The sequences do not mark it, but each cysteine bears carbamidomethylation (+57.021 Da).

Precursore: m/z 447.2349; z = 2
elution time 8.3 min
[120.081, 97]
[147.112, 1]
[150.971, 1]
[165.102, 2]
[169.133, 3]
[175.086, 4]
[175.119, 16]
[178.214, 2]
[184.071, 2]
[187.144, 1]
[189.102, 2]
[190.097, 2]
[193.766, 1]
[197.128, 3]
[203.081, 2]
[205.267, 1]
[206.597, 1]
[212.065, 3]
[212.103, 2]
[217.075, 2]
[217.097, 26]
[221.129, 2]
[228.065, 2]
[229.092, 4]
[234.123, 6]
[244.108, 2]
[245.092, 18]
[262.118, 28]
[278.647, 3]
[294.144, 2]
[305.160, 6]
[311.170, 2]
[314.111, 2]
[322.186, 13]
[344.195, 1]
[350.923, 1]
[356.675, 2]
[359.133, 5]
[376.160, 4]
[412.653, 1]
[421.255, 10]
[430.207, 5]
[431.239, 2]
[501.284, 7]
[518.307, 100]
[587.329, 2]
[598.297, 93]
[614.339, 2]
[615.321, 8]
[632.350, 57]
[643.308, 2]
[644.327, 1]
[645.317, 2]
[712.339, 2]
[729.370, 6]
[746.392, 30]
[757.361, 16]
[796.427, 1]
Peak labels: {"518.307": "y4", "120.081": "imm. F", "632.350": "y5", "746.392": "y6", "262.118": "b2", "245.092": "b2-NH3", "175.119": "y1", "322.186": "y2", "421.255": "y3", "615.321": "y5-NH3", "501.284": "y4-NH3", "234.123": "a2", "729.370": "y6-NH3", "305.160": "y2-NH3", "359.133": "b3-NH3", "376.160": "b3", "229.092": "int NN", "169.133": "int PV-CO", "197.128": "int PV", "311.170": "int NPV", "212.103": "int NP", "244.108": "b2-H2O", "344.195": "int PVF"}
Candidate: FNNPVFR
Confidence: confident
Precursor mass error: -0.3 ppm
Share of listed intensity explained: 69%
Bonds covered: 6 of 6
Measured neutral mass: 892.455 Da
Stretches of unproven order: none

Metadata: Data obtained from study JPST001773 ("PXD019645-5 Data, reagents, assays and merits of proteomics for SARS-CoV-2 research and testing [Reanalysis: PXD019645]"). Deep-scale proteomes of cell line models used in SARS-CoV-2 research (Calu-3, Caco-2, ACE2-transfected A549, Vero E6) and proteome changes upon viral infection of Vero E6 cells, reanalysed here. Proteins were subjected to digestion with trypsin. The instrument was Orbitrap Fusion Lumos.